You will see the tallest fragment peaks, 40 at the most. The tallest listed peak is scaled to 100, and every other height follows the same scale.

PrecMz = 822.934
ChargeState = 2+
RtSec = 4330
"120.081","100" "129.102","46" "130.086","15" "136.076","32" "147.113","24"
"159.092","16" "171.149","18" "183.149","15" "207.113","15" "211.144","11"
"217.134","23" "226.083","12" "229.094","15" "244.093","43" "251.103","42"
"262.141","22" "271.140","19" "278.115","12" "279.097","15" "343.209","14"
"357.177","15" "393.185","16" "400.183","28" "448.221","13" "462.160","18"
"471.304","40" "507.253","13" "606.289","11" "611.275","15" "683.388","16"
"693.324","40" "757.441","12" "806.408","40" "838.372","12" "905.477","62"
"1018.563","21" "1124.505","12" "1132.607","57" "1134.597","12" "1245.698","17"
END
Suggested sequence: GVNEINIVISNVMDK
Chance of being right: 99%
Molecular formula: C70H121N19O24S | Monoisotopic mass: 1643.8553 Da | Matched intensity: 50% | Backbone bonds with an ion: 11 of 14 | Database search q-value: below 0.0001
Explained peaks: a2+ (129.102) | y1-NH3+ (130.086) | y1+ (147.113) | int NE-H2O (226.083) | int NE (244.093) | y2+ (262.141) | b3+ (271.140) | int NEI (357.177) | y3+ (393.185) | b4+ (400.183) | y5+ (606.289) | y6+ (693.324) | y7+ (806.408) | y8+ (905.477) | y9+ (1018.563) | y10+ (1132.607) | y11+ (1245.698)

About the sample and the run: The biological source of the sample is Maribacter sp. MAR_2009_72. The sample: strain: MAR_2009_72 (DSM 29384); material: cells; medium: HaHa_100V with 0.3 g/L casamino acids; treatment: galactose; dose: 2 g/L; time: harvest at OD600 0.25. Digestion enzyme: trypsin. Mass spectrometer: Q Exactive HF. Fragmentation method: HCD.